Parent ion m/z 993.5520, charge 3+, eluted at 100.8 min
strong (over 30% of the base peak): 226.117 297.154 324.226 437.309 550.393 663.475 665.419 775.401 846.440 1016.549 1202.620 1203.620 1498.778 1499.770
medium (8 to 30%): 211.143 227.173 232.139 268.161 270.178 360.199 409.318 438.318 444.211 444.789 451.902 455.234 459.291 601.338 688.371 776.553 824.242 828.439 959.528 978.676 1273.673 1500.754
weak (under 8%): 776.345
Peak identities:
ion	m/z
y2	232.139
y3	360.199
y5	601.338
y6	688.371
y7	775.401
y8	846.440
y9	959.528
y10	1016.549
y11	1202.620
y12	1273.673
y14	1498.778
b2	227.173
b3	324.226
b4	437.309
b5	550.393
b6	663.475
b7	776.553
y8-H2O	828.439
a4	409.318
int. LP	211.143
int. PQ	226.117
int. PQA	297.154
int. PLLLLD	665.419
y11 13C	1203.620
y14 13C	1499.770
Candidate peptides:
* ILPLLLLDPYTEVPQAWGLASSLQQGR (0.99)
Modified residues: none | Chemical formula: C138H220N34O39 | Calculated monoisotopic mass: 2977.6277 Da | Precursor error: +2.2 ppm | Matched intensity: 88% | Cleavages seen: 17 of 26 | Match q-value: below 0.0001 | Taxon: Phaeodactylum tricornutum | Residues whose order the peaks leave open: D8-V13, P14-Q15, L23-Q24, G26-R27

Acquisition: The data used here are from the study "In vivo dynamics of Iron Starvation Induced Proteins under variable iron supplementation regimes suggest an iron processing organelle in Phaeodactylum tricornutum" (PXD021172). Species of origin: Phaeodactylum tricornutum. Sample details: material: cells. Peptides were generated by digestion with trypsin. Instrument of acquisition: Q Exactive Plus.